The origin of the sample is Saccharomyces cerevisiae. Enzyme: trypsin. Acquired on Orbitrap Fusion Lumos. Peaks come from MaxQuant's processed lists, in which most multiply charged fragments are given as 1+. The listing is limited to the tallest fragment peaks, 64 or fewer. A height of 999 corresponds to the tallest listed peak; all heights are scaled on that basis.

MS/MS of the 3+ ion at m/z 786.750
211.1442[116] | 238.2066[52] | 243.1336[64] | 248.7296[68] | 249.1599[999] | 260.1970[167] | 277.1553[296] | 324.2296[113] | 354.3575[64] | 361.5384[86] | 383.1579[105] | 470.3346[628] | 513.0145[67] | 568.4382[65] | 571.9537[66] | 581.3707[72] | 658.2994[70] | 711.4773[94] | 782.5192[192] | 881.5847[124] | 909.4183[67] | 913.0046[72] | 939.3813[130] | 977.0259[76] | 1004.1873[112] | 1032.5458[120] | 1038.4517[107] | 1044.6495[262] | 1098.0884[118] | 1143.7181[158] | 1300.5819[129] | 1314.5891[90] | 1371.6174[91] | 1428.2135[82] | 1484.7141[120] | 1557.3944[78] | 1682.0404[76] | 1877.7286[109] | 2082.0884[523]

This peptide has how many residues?
Length: 20 residues.

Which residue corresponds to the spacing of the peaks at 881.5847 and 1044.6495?
It works out to 163.0648, which fits tyrosine (Y) (residue mass 163.0633).

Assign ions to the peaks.
260.1970 -> y2, 470.3346 -> y4, 711.4773 -> y6, 782.5192 -> y7, 881.5847 -> y8, 1044.6495 -> y9, 1143.7181 -> y10, 977.0259 -> y17++, 2082.0884 -> y18, 1098.0884 -> y19++, 277.1553 -> b2, 1314.5891 -> b11, 581.3707 -> y5-NH3, 1032.5458 -> y18-H2O++, 249.1599 -> a2, 211.1442 -> internal-PL, 243.1336 -> internal-LE, 324.2296 -> internal-PLL

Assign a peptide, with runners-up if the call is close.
{"YLEENTNDHVVYVALQPLLK": 0.99}

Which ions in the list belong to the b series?
b2 and b11.

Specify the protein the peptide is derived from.
Acetyl-CoA carboxylase, mitochondrial (HFA1, P32874), residues 953 to 972.

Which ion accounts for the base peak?
The peak at m/z 249.1599 is the ion a2, which here means the first 2 residues (YL), charge 1+, minus CO.

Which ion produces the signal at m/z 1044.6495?
The peak at m/z 1044.6495 comes from y9, that is, the last 9 residues (YVALQPLLK), charge 1+.